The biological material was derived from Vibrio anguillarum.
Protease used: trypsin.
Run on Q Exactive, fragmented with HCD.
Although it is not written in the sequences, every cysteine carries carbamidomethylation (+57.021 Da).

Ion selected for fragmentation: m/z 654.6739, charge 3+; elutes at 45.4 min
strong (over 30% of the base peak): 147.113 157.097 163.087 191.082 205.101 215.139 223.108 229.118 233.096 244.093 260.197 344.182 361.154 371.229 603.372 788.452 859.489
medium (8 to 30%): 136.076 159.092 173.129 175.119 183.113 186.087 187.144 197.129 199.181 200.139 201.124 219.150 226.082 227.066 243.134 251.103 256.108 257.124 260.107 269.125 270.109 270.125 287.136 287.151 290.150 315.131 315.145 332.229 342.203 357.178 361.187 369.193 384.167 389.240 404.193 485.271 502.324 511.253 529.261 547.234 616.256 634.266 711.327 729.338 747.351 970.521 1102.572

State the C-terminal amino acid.
K = lysine.

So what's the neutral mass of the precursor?
Applying (m/z − 1.00728) × 3 yields 1961.000 Da.

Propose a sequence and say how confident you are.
{"TMQWSLIDQAGQTLEIK": 0.99}

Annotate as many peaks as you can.
* 788.452 = y7
* 205.101 = a2
* 244.093 = DQ internal
* 260.197 = y2
* 147.113 = y1
* 361.154 = b3
* 859.489 = y8
* 233.096 = b2
* 603.372 = y5
* 229.118 = ID internal
* 371.229 = y3-H2O
* 344.182 = TLE internal
* 215.139 = TL internal
* 260.107 = MQ internal
* 201.124 = SL internal
* 159.092 = immonium W
* 729.338 = b6-H2O
* 389.240 = y3
* 187.144 = TL-CO internal
* 173.129 = SL-CO internal
* 287.151 = QW-CO internal
* 747.351 = b6
* 243.134 = LE internal
* 186.087 = GQ internal
* 269.125 = GQT-H2O internal
* 502.324 = y4
* 197.129 = TL-H2O internal
* 315.145 = QW internal
* 315.131 = DQA internal
* 547.234 = b4
* 287.136 = GQT internal
* 357.178 = IDQ internal
* 1102.572 = y10
* 485.271 = y9-H2O++
* 183.113 = SL-H2O internal
* 970.521 = y9-NH3
* 257.124 = QAG internal
* 616.256 = b5-H2O
* 634.266 = b5
* 342.203 = LID internal

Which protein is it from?
UPF0319 protein EAY46_17285 (EAY46_17285, A0ABR9Z9P9), residues 134 to 150; it is shared, with other genes numbering 2.

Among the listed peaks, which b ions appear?
b2, b3, b4, b5 and b6.

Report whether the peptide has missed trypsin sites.
No, none.